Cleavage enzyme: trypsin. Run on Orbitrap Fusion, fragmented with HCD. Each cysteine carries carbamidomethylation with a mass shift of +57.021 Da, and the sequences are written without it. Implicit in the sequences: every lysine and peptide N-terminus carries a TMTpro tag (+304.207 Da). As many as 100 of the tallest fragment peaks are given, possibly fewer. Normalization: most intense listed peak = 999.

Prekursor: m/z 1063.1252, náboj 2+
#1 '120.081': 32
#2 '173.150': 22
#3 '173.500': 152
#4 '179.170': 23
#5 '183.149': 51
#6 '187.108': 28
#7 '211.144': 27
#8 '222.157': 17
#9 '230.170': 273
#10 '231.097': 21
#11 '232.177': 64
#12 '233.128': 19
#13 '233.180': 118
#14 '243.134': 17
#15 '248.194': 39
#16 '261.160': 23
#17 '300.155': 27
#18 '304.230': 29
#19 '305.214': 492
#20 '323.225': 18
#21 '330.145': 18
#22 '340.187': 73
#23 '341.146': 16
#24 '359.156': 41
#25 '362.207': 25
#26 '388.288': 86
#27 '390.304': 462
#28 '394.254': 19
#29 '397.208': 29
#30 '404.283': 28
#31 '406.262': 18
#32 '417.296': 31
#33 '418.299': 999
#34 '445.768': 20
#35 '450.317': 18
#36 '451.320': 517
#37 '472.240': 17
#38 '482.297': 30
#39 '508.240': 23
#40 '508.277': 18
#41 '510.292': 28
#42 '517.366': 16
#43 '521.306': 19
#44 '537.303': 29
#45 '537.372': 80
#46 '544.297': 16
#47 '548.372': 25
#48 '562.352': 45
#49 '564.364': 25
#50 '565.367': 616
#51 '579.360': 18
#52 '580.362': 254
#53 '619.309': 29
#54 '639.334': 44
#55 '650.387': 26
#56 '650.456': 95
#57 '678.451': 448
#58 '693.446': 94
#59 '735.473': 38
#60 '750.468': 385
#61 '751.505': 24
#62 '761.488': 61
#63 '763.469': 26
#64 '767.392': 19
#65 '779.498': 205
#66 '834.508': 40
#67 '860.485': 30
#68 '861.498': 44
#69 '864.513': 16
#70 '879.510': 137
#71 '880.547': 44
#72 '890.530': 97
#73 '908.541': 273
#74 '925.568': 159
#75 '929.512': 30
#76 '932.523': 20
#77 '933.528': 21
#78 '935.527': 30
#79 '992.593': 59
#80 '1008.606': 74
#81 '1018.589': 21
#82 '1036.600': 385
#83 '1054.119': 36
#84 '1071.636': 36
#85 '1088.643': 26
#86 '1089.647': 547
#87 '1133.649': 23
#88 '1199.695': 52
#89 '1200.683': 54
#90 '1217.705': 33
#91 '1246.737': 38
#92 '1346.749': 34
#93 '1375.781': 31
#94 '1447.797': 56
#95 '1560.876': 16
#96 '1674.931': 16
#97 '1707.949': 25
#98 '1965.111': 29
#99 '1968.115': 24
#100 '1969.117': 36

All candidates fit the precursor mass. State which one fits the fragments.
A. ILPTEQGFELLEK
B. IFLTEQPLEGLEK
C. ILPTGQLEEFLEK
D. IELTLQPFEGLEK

B, peptide IFLTEQPLEGLEK.

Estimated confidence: almost certain
Assignments: 418.30 is b1, 565.37 is b2, 1089.65 is y7, 451.32 is y1, 305.21 is tag ion, 390.30 is a1, 678.45 is b3, 750.47 is y4, 1036.60 is b6, 908.54 is b5, 580.36 is y2, 779.50 is b4, 879.51 is y5, 890.53 is b5-H2O, 650.46 is a3, 693.45 is y3, 537.37 is a2, 1008.61 is a6, 340.19 is PLE internal, 761.49 is b4-H2O, 992.59 is y6, 1447.80 is y10, 1200.68 is y8-NH3, 1199.70 is y8-H2O, 183.15 is PL-CO internal, 562.35 is y2-H2O, 639.33 is PLEGLE internal, 861.50 is y5-H2O, 880.55 is a5, 359.16 is TEQ internal, 1246.74 is b8, 1054.12 is parent-H2O^2, 1071.64 is y7-H2O, 1346.75 is y9, 1217.71 is y8, 120.08 is imm(F), 1375.78 is b9, 397.21 is PLEG internal, 510.29 is PLEGL internal, 211.14 is PL internal, 300.16 is LEG internal, 362.21 is FLT internal, 1707.95 is y12, 751.51 is a4, 1133.65 is b7, 261.16 is FL internal, 1018.59 is b6-H2O, 231.10 is TE internal, 243.13 is LE internal, 472.24 is LTEQ internal, 341.15 is TEQ-H2O internal, 1560.88 is y11, 1674.93 is b12